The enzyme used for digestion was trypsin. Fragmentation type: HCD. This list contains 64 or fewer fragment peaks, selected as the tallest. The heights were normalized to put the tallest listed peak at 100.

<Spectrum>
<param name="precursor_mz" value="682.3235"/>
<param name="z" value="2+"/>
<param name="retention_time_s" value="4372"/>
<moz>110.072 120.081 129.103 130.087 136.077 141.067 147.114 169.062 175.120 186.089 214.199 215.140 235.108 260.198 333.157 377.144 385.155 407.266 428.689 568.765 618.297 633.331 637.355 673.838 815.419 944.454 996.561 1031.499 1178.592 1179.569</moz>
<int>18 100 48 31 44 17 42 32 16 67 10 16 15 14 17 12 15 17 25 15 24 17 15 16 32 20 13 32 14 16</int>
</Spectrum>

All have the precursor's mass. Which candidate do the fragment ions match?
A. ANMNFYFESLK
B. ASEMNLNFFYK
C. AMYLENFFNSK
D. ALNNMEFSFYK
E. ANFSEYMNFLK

Option E, ANFSEYMNFLK. Ion matches (b and y): 3 for A, 1 for B, 1 for C, 1 for D and 8 for E.

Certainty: 99%
Explained peaks: Imm-F = 120.081; y1-H2O = 129.103; y1-NH3 = 130.087; Imm-Y = 136.077; y1 = 147.114; b2-NH3 = 169.062; b2 = 186.089; FS internal = 235.108; y2 = 260.198; b3 = 333.157; y3 = 407.266; y6 = 815.419; y7 = 944.454; y8 = 1031.499